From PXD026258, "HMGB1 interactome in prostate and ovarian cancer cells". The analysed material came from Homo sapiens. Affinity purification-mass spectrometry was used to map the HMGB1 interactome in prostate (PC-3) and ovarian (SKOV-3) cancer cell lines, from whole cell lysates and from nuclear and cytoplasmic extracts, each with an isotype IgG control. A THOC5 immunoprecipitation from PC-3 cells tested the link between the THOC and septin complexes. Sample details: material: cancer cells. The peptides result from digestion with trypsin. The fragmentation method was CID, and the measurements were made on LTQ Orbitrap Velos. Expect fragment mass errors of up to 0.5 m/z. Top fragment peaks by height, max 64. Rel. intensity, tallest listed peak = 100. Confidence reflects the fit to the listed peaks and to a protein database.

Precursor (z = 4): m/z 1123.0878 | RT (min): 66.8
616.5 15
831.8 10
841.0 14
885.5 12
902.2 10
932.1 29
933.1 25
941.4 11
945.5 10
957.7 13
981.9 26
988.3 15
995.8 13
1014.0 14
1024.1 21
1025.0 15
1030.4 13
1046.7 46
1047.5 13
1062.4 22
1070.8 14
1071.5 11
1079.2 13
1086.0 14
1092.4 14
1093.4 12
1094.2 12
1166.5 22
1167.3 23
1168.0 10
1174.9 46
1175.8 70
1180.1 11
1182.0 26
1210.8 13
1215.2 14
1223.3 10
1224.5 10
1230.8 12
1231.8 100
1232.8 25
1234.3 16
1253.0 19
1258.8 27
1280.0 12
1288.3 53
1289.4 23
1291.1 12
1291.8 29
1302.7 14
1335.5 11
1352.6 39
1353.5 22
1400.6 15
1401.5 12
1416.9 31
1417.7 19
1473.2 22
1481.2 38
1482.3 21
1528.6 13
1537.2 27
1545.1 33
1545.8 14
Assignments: y5 616.5, y16²⁺ 932.1, y18²⁺ +TQ 1046.7, y20²⁺ +QE 1174.9, y21²⁺ +L 1231.8, y22²⁺ +L 1288.3, y23²⁺ +Q 1352.6, y24²⁺ +E 1416.9, y25²⁺ +Q 1481.2, y26²⁺ +Q 1545.1, y26³⁺ 1030.4, b8 941.4, b12 1400.6, b16²⁺ 957.7, b17²⁺ +L 1014.0, b18²⁺ +L 1070.8, b12 13C 1401.5
Potential peptides:
* LLQLKSEEMQTVQQEQLLQETQALQQSFLSEKDSLLQR as its M+1 isotope [probable]
Mods: none; Chemical formula: C193H323N53O67S; Cleavages seen: 11 of 37; Taxon: Homo sapiens; Precursor neutral mass: 4488.322 Da (M+1 peak)